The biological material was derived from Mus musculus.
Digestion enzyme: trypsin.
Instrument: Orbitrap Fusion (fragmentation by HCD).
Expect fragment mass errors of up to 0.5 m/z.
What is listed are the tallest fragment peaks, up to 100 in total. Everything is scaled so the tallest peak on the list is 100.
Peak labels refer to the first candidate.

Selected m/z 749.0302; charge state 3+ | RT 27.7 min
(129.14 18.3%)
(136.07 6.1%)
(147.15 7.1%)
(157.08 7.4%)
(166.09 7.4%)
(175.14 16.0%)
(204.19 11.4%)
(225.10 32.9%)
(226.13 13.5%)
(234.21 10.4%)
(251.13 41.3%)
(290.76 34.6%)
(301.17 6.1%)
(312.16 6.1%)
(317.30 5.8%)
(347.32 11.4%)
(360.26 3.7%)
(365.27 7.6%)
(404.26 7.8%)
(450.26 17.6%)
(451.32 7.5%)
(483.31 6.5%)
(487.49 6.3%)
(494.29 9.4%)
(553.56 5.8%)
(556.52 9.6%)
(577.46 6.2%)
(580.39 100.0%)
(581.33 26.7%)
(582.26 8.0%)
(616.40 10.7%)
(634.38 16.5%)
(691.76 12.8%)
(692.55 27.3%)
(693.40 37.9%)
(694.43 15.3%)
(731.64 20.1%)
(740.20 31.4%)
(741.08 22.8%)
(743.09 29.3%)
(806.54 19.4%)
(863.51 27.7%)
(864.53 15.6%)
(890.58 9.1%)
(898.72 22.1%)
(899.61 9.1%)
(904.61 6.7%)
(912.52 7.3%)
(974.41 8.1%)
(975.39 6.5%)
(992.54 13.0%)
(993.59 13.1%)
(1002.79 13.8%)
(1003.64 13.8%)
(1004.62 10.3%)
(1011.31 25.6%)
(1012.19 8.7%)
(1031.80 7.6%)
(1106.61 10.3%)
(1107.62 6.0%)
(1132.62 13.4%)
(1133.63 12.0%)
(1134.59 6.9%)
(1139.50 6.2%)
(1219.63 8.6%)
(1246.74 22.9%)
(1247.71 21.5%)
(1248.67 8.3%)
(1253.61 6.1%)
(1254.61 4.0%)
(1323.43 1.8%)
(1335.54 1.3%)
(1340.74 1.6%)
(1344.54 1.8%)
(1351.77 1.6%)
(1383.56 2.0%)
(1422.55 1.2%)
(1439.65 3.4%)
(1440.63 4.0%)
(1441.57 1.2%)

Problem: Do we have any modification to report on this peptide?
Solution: No, nothing to report.

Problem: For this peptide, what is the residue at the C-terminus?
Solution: Residue: arginine (R).

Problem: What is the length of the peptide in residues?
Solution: 21 amino acid residues.

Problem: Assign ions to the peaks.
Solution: y_1 +R at 175.14 | y_2 +H at 312.16 | y_4 +GN at 483.31 | y_5 +P at 580.39 | y_5^2+ at 290.76 | y_6 +L at 693.40 | y_6^2+ at 347.32 | y_7 +L at 806.54 | y_8 +G at 863.51 | y_9 +E at 992.54 | y_10 +N at 1106.61 | y_12 +SF at 1340.74 | y_17^2+ at 898.72 | y_19^2+ +PQ at 1011.31 | b_2 +HS at 225.10 | b_4 +PQ at 450.26 | b_6 +PS at 634.38 | b_11 at 1139.50 | b_13^2+ +NE at 691.76 | b_14 +G at 1439.65 | b_6-H2O at 616.40 | parent-H2O^3+ at 743.09 | y_5 M+1 at 581.33 | y_6 M+1 at 694.43 | y_8 M+1 at 864.53 | y_10 M+1 at 1107.62

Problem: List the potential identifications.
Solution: HSPQPSPSSSFNEGLLPGNHR
Confidence: high

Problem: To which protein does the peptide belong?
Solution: Angiomotin-like protein 2 (Amotl2, Q8K371), residues 598 to 618.

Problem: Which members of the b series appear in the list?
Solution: b2, b4, b6, b11, b13 and b14.

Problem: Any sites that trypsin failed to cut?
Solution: No missed cleavages.

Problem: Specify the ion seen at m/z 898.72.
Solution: For m/z 898.72, the assignment is y_17^2+: the last 17 residues (PSPSSSFNEGLLPGNHR), charge 2+.